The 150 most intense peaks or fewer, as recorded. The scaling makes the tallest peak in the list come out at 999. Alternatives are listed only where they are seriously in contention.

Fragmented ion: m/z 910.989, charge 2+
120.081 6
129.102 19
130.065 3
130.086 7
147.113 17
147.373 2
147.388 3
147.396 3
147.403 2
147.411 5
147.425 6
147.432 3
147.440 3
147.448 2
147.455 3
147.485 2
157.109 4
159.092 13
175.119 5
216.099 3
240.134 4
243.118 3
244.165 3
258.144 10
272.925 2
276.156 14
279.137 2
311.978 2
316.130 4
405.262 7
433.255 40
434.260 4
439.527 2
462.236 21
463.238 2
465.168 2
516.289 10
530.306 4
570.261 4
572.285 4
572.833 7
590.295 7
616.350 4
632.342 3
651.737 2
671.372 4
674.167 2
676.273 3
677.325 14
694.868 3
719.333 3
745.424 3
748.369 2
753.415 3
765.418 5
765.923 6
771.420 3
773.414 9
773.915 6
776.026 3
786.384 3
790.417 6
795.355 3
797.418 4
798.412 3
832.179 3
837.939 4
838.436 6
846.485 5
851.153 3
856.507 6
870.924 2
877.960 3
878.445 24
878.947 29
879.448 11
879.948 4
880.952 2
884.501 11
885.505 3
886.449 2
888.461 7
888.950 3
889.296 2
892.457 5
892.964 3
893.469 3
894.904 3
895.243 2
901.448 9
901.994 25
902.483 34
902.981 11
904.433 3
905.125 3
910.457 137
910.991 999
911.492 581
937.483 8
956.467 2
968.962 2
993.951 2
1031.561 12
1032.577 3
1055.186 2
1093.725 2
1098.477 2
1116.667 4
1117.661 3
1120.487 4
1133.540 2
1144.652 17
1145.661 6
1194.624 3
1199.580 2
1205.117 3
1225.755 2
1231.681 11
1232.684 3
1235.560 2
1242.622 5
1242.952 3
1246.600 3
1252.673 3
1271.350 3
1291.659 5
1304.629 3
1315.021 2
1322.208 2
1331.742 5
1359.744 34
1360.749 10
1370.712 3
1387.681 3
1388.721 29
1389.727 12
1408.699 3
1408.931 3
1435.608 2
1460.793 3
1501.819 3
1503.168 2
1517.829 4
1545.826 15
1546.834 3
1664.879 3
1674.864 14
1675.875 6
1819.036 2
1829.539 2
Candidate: RYIPPGSIFLSQWEK - confident
Elemental formula: C87H129N21O22
Peak assignments:
mz,ion
910.991,parent(2+)
911.492,parent(2+) isotope
433.255,b3
902.483,parent-NH3(2+)
1359.744,b12
1388.721,y12
901.994,parent-H2O(2+)
462.236,y3
129.102,y1-H2O
1144.652,b10
147.113,y1
1545.826,b13
1674.864,b14
677.325,y5
276.156,y2
159.092,Imm-W
1031.561,b9
1389.727,y12 isotope
902.981,parent-NH3(2+) isotope
1231.681,b11
884.501,b8
516.289,b9(2+)
258.144,y2-H2O
1360.749,b12 isotope
773.414,b13(2+)
937.483,y7
130.086,y1-NH3
572.833,b10(2+)
405.262,a3
590.295,y4
1675.875,b14 isotope
790.417,y6
120.081,Imm-F
773.915,b13(2+) isotope
838.436,b14(2+) isotope
1145.661,b10 isotope
856.507,a8
1291.659,y11
316.130,WE internal
1116.667,a10
434.260,b3 isotope
1517.829,a13
572.285,y4-H2O
671.372,b12-H2O(2+)
837.939,b14(2+)
530.306,b4
616.350,b11(2+)
1546.834,b13 isotope
885.505,b8 isotope
771.420,b7
1194.624,y10
216.099,SQ internal
1232.684,b11 isotope
694.868,y12(2+)
753.415,b7-H2O
1117.661,a10 isotope
1664.879,y14
1501.819,y13
1370.712,y12-H2O
463.238,y3 isotope

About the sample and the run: Experimental condition: run type: standard. Peptide fragmentation: HCD. Source: synthetic peptides.